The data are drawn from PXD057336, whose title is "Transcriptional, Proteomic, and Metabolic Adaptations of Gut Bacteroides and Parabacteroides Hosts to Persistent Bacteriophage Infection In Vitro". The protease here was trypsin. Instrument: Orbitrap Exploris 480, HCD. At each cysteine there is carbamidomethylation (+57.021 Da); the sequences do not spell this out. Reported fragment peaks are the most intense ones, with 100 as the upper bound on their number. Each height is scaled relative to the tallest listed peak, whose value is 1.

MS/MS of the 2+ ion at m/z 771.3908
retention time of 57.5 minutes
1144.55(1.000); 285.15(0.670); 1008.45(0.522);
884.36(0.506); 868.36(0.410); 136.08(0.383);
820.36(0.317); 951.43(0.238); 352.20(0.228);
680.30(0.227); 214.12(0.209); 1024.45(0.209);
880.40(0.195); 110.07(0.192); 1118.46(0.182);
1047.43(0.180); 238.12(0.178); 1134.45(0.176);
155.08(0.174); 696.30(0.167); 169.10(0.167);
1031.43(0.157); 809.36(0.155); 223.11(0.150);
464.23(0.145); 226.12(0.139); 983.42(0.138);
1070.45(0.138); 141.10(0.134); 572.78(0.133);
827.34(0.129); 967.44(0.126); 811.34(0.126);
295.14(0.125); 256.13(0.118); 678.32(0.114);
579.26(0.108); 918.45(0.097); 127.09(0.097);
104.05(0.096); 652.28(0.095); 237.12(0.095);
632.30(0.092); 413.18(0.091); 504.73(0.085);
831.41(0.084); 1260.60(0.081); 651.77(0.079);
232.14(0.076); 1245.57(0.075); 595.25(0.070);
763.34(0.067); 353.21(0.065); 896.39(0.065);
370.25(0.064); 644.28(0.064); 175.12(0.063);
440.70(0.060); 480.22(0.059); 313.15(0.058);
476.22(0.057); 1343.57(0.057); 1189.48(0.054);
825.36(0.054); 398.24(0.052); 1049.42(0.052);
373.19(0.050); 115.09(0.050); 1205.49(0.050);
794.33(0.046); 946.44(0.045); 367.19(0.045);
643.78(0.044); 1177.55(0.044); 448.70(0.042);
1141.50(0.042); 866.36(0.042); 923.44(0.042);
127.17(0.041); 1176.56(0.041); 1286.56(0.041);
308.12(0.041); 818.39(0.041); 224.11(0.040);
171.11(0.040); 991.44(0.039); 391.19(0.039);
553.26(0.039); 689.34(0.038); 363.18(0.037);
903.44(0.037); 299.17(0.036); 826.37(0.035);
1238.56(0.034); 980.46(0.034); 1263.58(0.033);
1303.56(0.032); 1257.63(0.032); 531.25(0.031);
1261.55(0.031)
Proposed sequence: VNALPESPTEVTER 0.90
Share of listed intensity explained: 20%; Bonds covered: 6 of 13; Neutral mass: 1540.767 Da
Assignments: y10 at 1144.55, b3 at 285.15, b2 at 214.12, y10++ at 572.78, y8 at 918.45, y7 at 831.41, a4 at 370.25, y1 at 175.12, b4 at 398.24, y11 at 1257.63
Likely interfering peptide: TLHPDNMAAGPASYGM[+15.9949]TDTMGR (3+), giving y2 at 232.14, b3 at 352.20, y3 at 363.18, y4 at 464.23, y5 at 579.26, b6 at 678.32, y6 at 680.30, b7 at 809.36, y7 at 827.34, b8 at 880.40, y8 at 884.36, b9 at 951.43, b10 at 1008.45, y9 at 1047.43, y10 at 1134.45, y11 at 1205.49, b13 at 1263.58